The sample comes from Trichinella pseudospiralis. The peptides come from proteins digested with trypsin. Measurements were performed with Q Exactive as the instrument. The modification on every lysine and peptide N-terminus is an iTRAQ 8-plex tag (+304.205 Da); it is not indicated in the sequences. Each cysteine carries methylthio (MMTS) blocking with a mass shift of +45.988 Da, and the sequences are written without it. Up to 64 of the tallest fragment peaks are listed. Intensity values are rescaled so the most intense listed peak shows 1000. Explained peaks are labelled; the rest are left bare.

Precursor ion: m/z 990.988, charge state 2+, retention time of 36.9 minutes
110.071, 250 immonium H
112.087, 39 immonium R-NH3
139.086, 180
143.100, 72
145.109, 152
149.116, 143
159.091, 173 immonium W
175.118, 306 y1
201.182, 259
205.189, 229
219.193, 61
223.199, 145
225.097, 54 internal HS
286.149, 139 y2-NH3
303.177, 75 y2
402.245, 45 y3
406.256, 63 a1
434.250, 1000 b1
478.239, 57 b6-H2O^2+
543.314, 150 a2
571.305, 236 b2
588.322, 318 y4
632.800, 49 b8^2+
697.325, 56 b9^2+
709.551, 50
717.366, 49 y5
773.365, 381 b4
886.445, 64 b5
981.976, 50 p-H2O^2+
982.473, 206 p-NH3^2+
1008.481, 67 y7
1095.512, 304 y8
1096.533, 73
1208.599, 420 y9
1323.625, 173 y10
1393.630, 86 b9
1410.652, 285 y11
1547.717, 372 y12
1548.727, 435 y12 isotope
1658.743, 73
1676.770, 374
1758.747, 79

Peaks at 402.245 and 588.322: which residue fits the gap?
Peak-to-peak difference 186.077; matches tryptophan (W), residue mass 186.079.

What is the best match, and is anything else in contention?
{"Q[Deamidated]HSDISYQEWVQR": 0.99}

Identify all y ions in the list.
y1, y2, y3, y4, y5, y7, y8, y9, y10, y11 and y12.

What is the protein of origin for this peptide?
Peptidase S1 domain-containing protein (T4D_7916, A0A0V1FPG5), residues 296 to 308.

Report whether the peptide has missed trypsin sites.
No site was missed.